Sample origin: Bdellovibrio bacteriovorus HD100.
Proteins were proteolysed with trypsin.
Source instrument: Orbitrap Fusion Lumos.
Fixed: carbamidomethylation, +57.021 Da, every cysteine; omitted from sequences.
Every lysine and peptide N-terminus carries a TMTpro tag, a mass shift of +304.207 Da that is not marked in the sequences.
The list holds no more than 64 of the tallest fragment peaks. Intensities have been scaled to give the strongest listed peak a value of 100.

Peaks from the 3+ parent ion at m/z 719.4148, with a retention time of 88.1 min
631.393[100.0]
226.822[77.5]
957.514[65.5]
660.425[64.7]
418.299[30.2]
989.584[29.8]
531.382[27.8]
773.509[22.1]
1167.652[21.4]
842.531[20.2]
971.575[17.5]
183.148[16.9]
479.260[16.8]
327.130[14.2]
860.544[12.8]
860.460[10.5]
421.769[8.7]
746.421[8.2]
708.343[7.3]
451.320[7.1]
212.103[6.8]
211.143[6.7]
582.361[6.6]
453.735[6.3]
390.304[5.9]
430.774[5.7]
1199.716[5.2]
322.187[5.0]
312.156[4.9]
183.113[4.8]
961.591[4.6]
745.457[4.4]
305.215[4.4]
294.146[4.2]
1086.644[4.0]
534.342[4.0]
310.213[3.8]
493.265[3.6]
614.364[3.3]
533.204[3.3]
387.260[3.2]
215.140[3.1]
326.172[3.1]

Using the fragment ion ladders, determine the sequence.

In neutral form, the 3+ precursor at m/z 719.4148 has a mass of 2155.223 Da.

y series | from C-terminus | start H2O + H+ (19.018):
y2 322.187: +303.169 = possibly F + R
y4 534.342: +212.155 = possibly L/I + V
y5 631.393: +97.051 = P
y6 746.421: +115.028 = D
y7 860.460: +114.039 = N
y8 957.514: +97.054 = P
y10 1167.652: +210.138 = possibly L/I + P
Interval from the last y ion to the full peptide (MH+): 988.58 = a gap, not read here

b ladder as read from the N-terminus, with a proton (1.007) as the base:
b1 418.299: +417.292 = L/I with the terminal +304.21
b2 531.382: +113.083 = L/I
b3 660.425: +129.043 = E
b4 773.509: +113.084 = L/I
b5 860.544: +87.035 = S
b6 989.584: +129.040 = E
b7 1086.644: +97.060 = P
b8 1199.716: +113.072 = L/I

From these steps alone: LLELSEPLPNDP[gap 212.155][gap 303.169]. L stands for leucine or isoleucine, which have the same mass.

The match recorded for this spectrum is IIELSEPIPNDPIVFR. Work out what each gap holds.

IV weighs 212.152, for the gap of 212.155.
FR weighs 303.170, for the gap of 303.169.
Total: 2155.221 Da calculated, 2155.223 Da from the precursor.

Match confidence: near certain, 99%
Fragment matches:
- internal PI-CO, 183.148
- internal PI, 211.143
- internal PN, 212.103
- intact tag, 305.215
- internal PIV, 310.213
- y2+, 322.187
- internal DPI, 326.172
- internal PND, 327.130
- a1+, 390.304
- b1+, 418.299
- y8++, 479.260
- b2+, 531.382
- y4+, 534.342
- y5-NH3+, 614.364
- y5+, 631.393
- b3+, 660.425
- y6+, 746.421
- b4+, 773.509
- b5-H2O+, 842.531
- y7+, 860.460
- b5+, 860.544
- y8+, 957.514
- a6+, 961.591
- b6-H2O+, 971.575
- b6+, 989.584
- b7+, 1086.644
- y10+, 1167.652
- b8+, 1199.716